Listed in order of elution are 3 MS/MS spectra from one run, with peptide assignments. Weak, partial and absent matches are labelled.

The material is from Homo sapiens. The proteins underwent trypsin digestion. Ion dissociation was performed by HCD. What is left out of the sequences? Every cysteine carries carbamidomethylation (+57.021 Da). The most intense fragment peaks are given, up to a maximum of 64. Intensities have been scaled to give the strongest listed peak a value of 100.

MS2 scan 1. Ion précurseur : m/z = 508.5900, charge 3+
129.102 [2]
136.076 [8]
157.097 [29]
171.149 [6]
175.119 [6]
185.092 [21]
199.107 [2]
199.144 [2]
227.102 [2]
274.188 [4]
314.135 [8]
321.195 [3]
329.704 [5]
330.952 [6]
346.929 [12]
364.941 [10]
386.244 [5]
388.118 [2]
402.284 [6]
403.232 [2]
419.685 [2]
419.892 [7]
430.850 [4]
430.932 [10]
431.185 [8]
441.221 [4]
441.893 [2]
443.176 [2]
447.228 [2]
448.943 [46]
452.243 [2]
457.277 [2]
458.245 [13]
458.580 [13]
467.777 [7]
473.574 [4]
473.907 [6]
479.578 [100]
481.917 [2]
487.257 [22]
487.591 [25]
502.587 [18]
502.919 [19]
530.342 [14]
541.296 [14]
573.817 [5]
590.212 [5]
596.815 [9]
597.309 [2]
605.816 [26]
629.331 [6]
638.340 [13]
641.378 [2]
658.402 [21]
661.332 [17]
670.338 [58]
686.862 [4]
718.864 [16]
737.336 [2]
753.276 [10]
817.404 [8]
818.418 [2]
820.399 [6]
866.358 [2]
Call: SPEEM[Oxidation]YIQQKVR (prob. 99%)
Precursor error: +2.1 ppm
Peak identities:
- y1 +R, 175.12
- y2 +V, 274.19
- y3 +K, 402.28
- y4 +Q, 530.34
- y5 +Q, 658.40
- y5^2, 329.70
- y6^2 +I, 386.24
- y7^2 +Y, 467.78
- y8^2 +M[Oxidation], 541.30
- y9^2 +E, 605.82
- y10^2 +E, 670.34
- y10^3, 447.23
- y11^2 +P, 718.86
- y11^3, 479.58
- b2 +SP, 185.09
- b3 +E, 314.14
- b4 +E, 443.18
- b5 +M[Oxidation], 590.21
- b6 +Y, 753.28
- b7 +I, 866.36
- y5-17, 641.38
- y9-64^2, 573.82
- y9-18^2, 596.82
- y9-17^2, 597.31
- y10-64^2, 638.34
- y10-18^2, 661.33
- y11-64^2, 686.86
- a2, 157.10
- parent-64^3, 487.26
- parent-18^3, 502.59
- parent-17^3, 502.92
- int(PE-28), 199.11
- int(PE), 227.10
- immonium Y, 136.08
- parent-64^3 iso1, 487.59

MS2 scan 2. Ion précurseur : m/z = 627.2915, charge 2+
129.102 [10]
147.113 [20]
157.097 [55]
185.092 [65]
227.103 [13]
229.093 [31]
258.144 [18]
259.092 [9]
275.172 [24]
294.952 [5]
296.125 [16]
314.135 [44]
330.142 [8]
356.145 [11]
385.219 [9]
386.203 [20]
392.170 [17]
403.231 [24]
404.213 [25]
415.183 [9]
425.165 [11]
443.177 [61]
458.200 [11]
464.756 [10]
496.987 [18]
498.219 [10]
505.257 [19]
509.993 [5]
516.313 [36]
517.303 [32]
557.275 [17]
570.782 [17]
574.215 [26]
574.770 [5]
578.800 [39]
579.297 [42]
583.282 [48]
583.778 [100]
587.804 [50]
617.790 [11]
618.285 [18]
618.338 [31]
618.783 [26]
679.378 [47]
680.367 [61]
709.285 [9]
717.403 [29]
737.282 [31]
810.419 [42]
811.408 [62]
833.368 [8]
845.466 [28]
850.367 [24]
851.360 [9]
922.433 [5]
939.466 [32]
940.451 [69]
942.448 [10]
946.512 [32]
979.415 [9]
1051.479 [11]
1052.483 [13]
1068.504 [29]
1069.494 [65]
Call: SPEEMYIQ[Deamidated]QK (prob. 75%); else SPEEMYIQQK isolated at M+1 (prob. 20%)
Peak identities (best match):
- y1 +K, 147.11
- y2 +Q, 275.17
- y3 +Q[Deamidated], 404.21
- y4 +I, 517.30
- y5 +Y, 680.37
- y6 +M, 811.41
- y7 +E, 940.45
- y8 +E, 1069.49
- y9^2 +P, 583.78
- b2 +SP, 185.09
- b3 +E, 314.14
- b4 +E, 443.18
- b5 +M, 574.22
- b6 +Y, 737.28
- b7 +I, 850.37
- b8 +Q[Deamidated], 979.42
- y1-18, 129.10
- y2-17, 258.14
- y3-18, 386.20
- y7-18, 922.43
- y8-18, 1051.48
- y9-18^2, 574.77
- b3-18, 296.13
- b4-18, 425.17
- a2, 157.10
- a4, 415.18
- a6, 709.29
- parent-18^2, 618.29
- parent-17^2, 618.78
- int(PE), 227.10
- int(EE), 259.09
- int(PEE), 356.15
- y8-18 iso1, 1052.48

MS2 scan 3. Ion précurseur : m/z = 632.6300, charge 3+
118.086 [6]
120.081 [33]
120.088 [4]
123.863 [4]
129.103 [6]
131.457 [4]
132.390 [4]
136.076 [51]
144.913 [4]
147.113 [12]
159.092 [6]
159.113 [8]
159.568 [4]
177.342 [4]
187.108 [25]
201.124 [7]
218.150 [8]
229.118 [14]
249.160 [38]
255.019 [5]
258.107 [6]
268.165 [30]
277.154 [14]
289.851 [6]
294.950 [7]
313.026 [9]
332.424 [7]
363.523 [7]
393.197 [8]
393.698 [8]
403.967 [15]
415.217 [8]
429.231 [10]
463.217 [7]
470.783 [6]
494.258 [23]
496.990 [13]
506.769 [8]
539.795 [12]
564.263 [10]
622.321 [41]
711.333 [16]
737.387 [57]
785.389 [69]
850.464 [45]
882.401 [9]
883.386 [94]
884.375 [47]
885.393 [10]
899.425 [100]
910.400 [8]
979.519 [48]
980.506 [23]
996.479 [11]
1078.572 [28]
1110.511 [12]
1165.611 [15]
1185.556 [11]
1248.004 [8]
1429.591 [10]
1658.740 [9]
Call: IYADTFGDINYQEFAK isolated at M+1 (prob. 90%)
Peak identities:
- y1 +K, 147.11
- y2 +A, 218.15
- y4 +EF, 494.26
- y5 +Q, 622.32
- y6 +Y, 785.39
- y6^2, 393.20
- y7 +N, 899.43
- b2 +IY, 277.15
- b4 +AD, 463.22
- b5 +T, 564.26
- b6 +F, 711.33
- b8 +GD, 883.39
- b9 +I, 996.48
- b10 +N, 1110.51
- y1-18, 129.10
- y2-17, 201.12
- y7-17, 882.40
- a2, 249.16
- int(DI), 229.12
- int(QE), 258.11
- immonium F, 120.08
- immonium Y, 136.08
- y6^2 iso1, 393.70